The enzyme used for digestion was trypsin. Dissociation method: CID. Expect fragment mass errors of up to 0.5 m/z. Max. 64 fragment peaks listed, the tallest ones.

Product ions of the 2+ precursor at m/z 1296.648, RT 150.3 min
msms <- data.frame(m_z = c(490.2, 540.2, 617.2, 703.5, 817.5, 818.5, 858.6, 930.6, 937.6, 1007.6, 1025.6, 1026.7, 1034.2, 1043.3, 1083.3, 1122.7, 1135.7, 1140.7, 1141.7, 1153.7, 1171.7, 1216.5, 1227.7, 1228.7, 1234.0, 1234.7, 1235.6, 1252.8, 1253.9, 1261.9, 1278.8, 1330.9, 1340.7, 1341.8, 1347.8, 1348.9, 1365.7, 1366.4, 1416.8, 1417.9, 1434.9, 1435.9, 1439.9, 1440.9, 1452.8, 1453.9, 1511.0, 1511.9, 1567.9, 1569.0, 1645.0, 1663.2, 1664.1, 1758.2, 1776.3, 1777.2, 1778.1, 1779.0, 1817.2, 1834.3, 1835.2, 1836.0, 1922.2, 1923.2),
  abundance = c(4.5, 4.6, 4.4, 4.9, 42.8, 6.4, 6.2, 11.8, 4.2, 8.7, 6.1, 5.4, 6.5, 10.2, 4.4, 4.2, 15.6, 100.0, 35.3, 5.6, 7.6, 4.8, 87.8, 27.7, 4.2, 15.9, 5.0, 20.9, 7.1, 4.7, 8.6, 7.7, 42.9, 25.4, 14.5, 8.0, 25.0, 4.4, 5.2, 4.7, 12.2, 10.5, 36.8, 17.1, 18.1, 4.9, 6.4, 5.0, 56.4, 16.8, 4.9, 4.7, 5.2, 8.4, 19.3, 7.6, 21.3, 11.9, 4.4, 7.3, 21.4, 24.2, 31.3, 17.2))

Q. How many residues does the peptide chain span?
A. 25 residues long.

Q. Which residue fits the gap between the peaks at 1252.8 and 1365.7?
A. The residue mass of leucine or isoleucine (L/I) is 113.1, which matches the gap of 112.9.

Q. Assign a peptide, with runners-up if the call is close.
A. SYGSIYSGPIGAVLSPLLGGYDDYK
Estimated probability: 0.99

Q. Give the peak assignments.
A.
- y4, 540.2
- y5, 703.5
- y7, 817.5
- y8, 930.6
- y10, 1140.7
- y11, 1227.7
- y12, 1340.7
- y13, 1439.9
- y14, 1511.0
- y15, 1567.9
- y17, 1778.1
- y18, 1835.2
- y19, 1922.2
- y20++, 1043.3
- y23++, 1171.7
- b12, 1153.7
- b13, 1252.8
- b14, 1365.7
- b15, 1452.8
- b18, 1776.3
- y10-H2O, 1122.7
- y18-H2O, 1817.2
- y20-H2O++, 1034.2
- b5-H2O, 490.2
- b10-H2O, 1007.6
- b12-H2O, 1135.7
- b13-H2O, 1234.7
- b14-H2O, 1347.8
- b15-H2O, 1434.9
- b17-H2O, 1645.0
- b18-H2O, 1758.2
- y7 13C, 818.5
- y10 13C, 1141.7
- y11 13C, 1228.7
- b13-H2O 13C, 1235.6
- b13 13C, 1253.9
- y12 13C, 1341.8
- b14-H2O 13C, 1348.9
- b15-H2O 13C, 1435.9
- y13 13C, 1440.9
- b15 13C, 1453.9
- y14 13C, 1511.9
- y15 13C, 1569.0
- b18 13C, 1777.2
- y17 13C, 1779.0
- y18 13C, 1836.0
- y19 13C, 1923.2

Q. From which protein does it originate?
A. Lactate utilization protein B (lutB, O07021), residues 333 to 357.

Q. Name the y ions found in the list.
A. y4, y5, y7, y8, y10, y11, y12, y13, y14, y15, y17, y18, y19, y20 and y23.

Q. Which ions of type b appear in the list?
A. b12, b13, b14, b15 and b18.